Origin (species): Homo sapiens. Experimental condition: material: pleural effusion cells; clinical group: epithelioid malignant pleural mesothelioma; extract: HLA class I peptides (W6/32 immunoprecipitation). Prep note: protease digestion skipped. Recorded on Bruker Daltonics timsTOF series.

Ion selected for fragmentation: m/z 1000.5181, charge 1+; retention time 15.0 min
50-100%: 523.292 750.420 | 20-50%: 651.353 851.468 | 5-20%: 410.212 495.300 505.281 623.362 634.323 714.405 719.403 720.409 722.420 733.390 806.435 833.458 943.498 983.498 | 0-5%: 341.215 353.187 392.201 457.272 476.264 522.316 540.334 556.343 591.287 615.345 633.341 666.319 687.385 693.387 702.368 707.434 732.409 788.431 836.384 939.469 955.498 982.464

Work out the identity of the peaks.
mz,ion
750.420,b7
523.292,b5
651.353,b6
851.468,b8
505.281,b5-H2O
722.420,a7
806.435,y7
410.212,b4
623.362,a6
833.458,b8-H2O
719.403,y6
983.498,prec-NH3
495.300,a5
733.390,b7-NH3
634.323,b6-NH3
943.498,y8
457.272,internal SKLQ
633.341,b6-H2O
732.409,b7-H2O
341.215,internal LQV
392.201,b4-H2O
788.431,y7-H2O
353.187,internal HSK

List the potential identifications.
GHSKLQVTM
Match confidence: 0.99

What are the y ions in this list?
y6, y7 and y8.

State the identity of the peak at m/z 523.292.
It is b5 at m/z 523.292: the first 5 residues (GHSKL), charge 1+.

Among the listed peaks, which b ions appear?
b4, b5, b6, b7 and b8.